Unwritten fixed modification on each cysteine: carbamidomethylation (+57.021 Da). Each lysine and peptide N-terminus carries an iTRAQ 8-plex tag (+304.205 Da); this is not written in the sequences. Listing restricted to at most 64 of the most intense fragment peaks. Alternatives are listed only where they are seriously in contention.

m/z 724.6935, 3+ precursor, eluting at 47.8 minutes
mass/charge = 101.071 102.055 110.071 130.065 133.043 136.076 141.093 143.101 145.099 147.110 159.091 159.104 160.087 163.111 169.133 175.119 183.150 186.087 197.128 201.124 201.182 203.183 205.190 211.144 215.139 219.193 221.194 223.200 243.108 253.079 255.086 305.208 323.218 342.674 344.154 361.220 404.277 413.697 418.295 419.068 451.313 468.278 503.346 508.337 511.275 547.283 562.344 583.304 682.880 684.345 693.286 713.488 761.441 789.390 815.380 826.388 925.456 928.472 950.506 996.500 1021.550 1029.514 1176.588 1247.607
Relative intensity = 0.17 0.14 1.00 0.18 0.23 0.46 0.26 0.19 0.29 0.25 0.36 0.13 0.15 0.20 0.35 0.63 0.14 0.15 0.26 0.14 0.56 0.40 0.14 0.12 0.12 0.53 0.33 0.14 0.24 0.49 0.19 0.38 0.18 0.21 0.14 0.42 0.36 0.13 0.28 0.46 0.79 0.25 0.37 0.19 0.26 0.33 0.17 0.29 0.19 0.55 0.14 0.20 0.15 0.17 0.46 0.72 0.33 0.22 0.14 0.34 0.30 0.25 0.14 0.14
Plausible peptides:
1. YDQDVAFTLMHADSVR - 99%
Calculated mass: 2171.0624 Da
Precursor mass error: -1.7 ppm
Matched intensity: 37%
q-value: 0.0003
From protein: Putative phosphatidylinositol 4-phosphate 3-kinase C2 domain-containing subunit beta (C7M84_016338, A0A423SN87)
Residues: 645-660
Species: Penaeus vannamei
Stretches of unproven order: Q3-D4, A12-D13, S14-V15
Matched peaks:
y1: 175.119
y3: 361.220
y5: 547.283
y6: 684.345
y6²⁺: 342.674
y7: 815.380
y8: 928.472
y9: 1029.514
y10: 1176.588
y11: 1247.607
b1: 468.278
b2: 583.304
b4: 826.388
b5: 925.456
b6: 996.500
imm Q: 101.071
imm H: 110.071
imm Y: 136.076

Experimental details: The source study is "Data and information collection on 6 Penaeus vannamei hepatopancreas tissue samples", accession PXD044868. The specimen is from Penaeus vannamei. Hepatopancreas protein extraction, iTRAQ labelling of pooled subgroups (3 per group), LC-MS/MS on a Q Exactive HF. The sample: material: hepatopancreas; treatment: white spot syndrome virus infection; time: 12 h post infection. Proteolysis: trypsin. Mass spectrometer: Q Exactive HF.